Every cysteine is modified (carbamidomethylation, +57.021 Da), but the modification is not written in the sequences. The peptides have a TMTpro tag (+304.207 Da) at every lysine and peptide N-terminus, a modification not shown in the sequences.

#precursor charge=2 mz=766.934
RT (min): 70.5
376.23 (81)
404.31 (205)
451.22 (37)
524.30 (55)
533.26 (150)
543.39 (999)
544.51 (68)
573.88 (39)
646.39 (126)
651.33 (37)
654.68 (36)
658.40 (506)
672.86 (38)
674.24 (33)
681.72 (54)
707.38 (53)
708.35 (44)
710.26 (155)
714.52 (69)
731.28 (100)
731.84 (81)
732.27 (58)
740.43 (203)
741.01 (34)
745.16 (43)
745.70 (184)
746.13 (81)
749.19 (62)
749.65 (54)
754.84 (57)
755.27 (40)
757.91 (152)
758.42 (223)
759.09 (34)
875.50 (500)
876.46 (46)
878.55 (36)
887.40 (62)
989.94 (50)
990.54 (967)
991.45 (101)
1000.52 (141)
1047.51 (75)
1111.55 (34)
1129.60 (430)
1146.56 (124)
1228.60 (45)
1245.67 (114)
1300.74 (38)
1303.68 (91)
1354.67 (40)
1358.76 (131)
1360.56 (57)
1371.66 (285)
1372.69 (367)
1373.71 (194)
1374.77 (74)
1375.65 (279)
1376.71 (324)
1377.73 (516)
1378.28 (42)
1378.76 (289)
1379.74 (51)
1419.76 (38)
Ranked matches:
- VELNDDGVVLR 99%
Monoisotopic mass: 1531.8531 Da
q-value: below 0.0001
Measured neutral mass: 1531.853 Da
Order not fixed by the main ion series: N4-D5
Marked peaks:
543.39 → y5
990.54 → b6
658.40 → y6
875.50 → b5
1129.60 → y10
404.31 → b1
757.91 → p-H2O^2
533.26 → b2
1000.52 → y9
1358.76 → b10
646.39 → b3
1146.56 → b8
1245.67 → b9
991.45 → b6 iso1
376.23 → a1
1047.51 → b7
544.51 → y5 iso1
887.40 → y8
876.46 → b5 iso1
1228.60 → b9-NH3
1111.55 → y10-H2O

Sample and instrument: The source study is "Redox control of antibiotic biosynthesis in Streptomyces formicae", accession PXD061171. The sample comes from Streptomyces formicae. The sample was digested using trypsin. Acquisition: CID on Orbitrap Eclipse. The fragment scans are low resolution (about ±0.5 m/z).